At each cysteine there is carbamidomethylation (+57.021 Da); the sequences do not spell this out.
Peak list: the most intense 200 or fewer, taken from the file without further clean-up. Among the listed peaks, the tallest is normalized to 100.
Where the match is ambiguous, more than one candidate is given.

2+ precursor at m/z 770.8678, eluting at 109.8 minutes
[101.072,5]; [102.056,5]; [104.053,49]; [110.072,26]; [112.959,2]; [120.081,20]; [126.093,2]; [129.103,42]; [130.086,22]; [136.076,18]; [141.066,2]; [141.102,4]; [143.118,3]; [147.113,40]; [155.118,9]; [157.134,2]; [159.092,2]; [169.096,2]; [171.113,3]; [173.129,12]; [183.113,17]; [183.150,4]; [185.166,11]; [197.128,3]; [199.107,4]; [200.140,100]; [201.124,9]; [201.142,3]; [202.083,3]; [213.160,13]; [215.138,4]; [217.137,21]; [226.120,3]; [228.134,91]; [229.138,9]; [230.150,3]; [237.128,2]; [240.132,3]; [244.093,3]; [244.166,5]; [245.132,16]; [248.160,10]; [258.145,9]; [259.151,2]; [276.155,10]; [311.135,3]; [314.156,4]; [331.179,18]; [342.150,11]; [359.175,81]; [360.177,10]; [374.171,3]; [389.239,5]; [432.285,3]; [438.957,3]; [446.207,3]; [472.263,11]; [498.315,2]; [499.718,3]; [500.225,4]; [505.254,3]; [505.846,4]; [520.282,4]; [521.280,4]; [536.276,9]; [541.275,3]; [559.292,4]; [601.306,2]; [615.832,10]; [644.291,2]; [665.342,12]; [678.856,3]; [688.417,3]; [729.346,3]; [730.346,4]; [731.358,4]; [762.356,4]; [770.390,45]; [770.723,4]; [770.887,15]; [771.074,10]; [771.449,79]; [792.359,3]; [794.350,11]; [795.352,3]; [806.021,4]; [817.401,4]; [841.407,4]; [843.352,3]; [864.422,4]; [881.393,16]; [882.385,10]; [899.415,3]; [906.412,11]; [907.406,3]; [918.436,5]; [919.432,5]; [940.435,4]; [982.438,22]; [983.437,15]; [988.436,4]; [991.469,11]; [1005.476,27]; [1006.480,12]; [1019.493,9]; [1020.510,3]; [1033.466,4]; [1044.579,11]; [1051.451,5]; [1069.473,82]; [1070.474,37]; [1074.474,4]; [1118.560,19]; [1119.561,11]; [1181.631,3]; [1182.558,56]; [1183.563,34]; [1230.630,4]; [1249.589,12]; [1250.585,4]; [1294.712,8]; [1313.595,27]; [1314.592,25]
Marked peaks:
147.113 y1 +K
276.155 y2 +E
389.239 y3 +I
536.276 y4 +M[Oxidation]
881.393 y7 +SEE
982.438 y8 +T
1069.473 y9 +S
1182.558 y10 +L
1313.595 y11 +M
228.134 b2 +NL
359.175 b3 +M
472.263 b4 +L
559.292 b5 +S
129.103 y1-H2O
130.086 y1-NH3
258.145 y2-H2O
1005.476 y9-CH4SO
1118.560 y10-CH4SO
342.150 b3-NH3
730.346 b7-NH3
988.436 b9-NH3
200.140 a2
331.179 a3
762.356 prec-NH3²⁺
173.129 LS-CO internal
183.113 LS-H2O internal
201.124 LS internal
217.137 LM-CO internal
245.132 LM internal
102.056 imm. E
104.053 imm. M
201.142 a2 13C
229.138 b2 13C
259.151 y2-H2O 13C
360.177 b3 13C
983.437 y8 13C
1006.480 y9-CH4SO 13C
1070.474 y9 13C
1119.561 y10-CH4SO 13C
1183.563 y10 13C
1314.592 y11 13C
Leading candidate: NLMLSTSEEM[Oxidation]IEK - almost certain
Molecular formula: C63H109N15O25S2
Theoretical neutral mass: 1539.7160 Da
Precursor error: +3.2 ppm
Matched intensity: 64%
Bond coverage: 9 of 12
Protein match: APOBEC1 complementation factor (A1CF, Q9NQ94)
Location: 237-249
Precursor neutral mass: 1539.721 Da

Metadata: Taxon: Homo sapiens. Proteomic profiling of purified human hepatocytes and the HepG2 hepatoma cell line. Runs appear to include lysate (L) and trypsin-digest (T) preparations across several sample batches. Recorded for this sample: method: Q Exactive, LC-MS/MS. Digestion enzyme: trypsin. Fragmentation by HCD.